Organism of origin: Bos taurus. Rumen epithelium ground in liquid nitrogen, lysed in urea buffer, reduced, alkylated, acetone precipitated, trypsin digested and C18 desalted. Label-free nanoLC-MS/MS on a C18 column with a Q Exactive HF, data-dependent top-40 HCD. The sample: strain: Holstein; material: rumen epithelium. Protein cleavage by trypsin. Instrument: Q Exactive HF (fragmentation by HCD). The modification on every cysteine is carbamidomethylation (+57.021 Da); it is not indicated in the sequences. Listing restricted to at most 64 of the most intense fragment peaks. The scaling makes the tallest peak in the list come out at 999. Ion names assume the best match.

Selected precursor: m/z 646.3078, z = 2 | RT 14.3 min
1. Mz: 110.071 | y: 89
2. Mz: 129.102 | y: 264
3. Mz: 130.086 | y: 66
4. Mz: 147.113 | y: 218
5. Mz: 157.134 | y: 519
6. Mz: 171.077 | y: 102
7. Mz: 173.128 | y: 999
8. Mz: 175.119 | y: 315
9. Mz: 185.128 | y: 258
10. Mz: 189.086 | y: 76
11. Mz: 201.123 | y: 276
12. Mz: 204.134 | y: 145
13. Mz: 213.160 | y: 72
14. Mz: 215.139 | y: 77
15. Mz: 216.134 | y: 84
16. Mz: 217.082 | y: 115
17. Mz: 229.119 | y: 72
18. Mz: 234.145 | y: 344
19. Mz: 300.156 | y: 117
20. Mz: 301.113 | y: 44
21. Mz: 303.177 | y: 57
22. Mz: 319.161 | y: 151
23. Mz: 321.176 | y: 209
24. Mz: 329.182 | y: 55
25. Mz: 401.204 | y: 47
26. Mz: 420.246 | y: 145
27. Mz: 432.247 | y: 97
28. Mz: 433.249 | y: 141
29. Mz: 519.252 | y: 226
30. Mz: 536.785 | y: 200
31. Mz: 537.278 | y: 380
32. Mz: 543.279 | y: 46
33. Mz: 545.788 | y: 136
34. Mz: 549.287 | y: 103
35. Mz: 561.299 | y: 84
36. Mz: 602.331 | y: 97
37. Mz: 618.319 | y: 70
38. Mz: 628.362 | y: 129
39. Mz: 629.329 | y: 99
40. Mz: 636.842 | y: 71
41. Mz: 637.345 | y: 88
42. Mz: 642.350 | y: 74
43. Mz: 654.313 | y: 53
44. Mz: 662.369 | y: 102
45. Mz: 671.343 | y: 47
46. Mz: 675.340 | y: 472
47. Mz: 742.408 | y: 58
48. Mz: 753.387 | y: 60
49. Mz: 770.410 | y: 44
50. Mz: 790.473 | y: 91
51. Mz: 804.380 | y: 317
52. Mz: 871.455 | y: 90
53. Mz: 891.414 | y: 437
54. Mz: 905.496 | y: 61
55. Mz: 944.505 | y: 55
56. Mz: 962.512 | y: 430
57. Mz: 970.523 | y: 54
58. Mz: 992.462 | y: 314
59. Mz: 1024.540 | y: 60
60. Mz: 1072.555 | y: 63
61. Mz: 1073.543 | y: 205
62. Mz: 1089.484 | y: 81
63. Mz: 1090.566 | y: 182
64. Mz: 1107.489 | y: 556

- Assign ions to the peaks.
  - y1 +R, 175.12
- y4 +TQD, 519.25
- y5 +V, 618.32
- y6 +G, 675.34
- y7 +E, 804.38
- y8 +S, 891.41
- y9 +T, 992.46
- y10 +D, 1107.49
- b2 +AL, 185.13
- b3 +D, 300.16
- b4 +T, 401.20
- y10-H2O, 1089.48
- a2, 157.13
- internal VTQ, 329.18

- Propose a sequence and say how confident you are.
  ALDTSEGVTQDR [very high, 99%]